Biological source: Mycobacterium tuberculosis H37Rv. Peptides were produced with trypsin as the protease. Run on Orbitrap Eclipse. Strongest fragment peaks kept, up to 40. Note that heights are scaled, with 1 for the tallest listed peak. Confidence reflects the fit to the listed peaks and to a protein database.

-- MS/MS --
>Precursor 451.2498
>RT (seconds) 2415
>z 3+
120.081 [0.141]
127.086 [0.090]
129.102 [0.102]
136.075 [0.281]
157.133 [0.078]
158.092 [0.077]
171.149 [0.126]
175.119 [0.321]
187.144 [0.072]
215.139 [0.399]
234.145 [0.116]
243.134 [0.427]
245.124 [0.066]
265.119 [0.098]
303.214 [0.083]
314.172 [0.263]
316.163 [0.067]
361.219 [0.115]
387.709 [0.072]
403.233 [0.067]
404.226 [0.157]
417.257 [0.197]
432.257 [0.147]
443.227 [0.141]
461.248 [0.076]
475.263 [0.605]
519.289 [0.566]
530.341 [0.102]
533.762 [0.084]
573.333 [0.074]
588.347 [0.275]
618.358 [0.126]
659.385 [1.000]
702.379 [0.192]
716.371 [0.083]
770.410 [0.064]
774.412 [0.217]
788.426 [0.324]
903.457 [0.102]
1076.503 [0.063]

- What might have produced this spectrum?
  {"KKNDFTVSAVSR": "very high"}

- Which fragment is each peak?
  * 120.081 = imm F
* 129.102 = b2++
* 158.092 = y1-NH3
* 175.119 = y1
* 245.124 = y2-NH3
* 361.219 = y3
* 432.257 = y4
* 519.289 = y5
* 618.358 = y6
* 702.379 = y7-NH3
* 716.371 = b6-H2O
* 903.457 = b8-NH3
Probable second peptide in the scan: IEAIAATGR (2+, m/z 451.26): b2 243.134, b3 314.172, y4 404.226, y5 475.263, y6 588.347, y7 659.385, y8 788.426